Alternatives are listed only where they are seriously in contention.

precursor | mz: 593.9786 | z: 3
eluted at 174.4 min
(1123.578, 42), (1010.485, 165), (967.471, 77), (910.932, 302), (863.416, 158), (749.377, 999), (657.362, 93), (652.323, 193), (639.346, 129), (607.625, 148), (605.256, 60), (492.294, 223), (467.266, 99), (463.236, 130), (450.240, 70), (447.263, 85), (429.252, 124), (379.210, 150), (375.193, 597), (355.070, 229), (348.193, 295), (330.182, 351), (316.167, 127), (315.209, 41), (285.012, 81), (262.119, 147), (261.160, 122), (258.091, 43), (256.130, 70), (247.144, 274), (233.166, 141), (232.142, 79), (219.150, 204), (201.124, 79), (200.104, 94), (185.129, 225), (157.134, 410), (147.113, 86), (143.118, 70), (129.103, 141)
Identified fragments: 232.142 [y2 +GR]; 379.210 [y3 +F]; 492.294 [y4 +L]; 652.323 [y5 +C(+57.02)]; 749.377 [y6 +P]; 375.193 [y6 2+]; 863.416 [y7 +N]; 1010.485 [y8 +F]; 1123.578 [y9 +I]; 185.129 [b2 +AI]; 657.362 [b7]; 639.346 [b7-H2O]; 157.134 [a2]; 200.104 [internal-AQ]; 233.166 [internal-IF-CO]; 258.091 [internal-PC(+57.02)]; 261.160 [internal-IF]; 262.119 [internal-FN]; 447.263 [internal-SVIF]
ID: AIAQSSVIFNPC(+57.02)LFGR
Match probability: 99%
Could also be: nothing close
Modified residues: carbamidomethylation on C12; Elemental formula: C80H126N22O22S; Calculated mass: 1778.9138 Da; Mass error: +0.1 ppm; Explained intensity: 57%; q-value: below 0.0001; From protein: Liver carboxylesterase 1 (Ces1, Q8VCC2); Residues: 243-258; Organism: Mus musculus; Measured neutral mass: 1778.914 Da; Residues whose order the peaks leave open: A1-I2, A3-V7, G15-R16

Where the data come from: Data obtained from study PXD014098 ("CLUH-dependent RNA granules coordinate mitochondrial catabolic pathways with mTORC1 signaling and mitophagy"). Origin (species): Mus musculus. The sample: material: primary hepatocytes; genotype: liver-specific Cluh knockout. Proteolysis: trypsin. The spectra come from Q Exactive, and fragmentation was by HCD.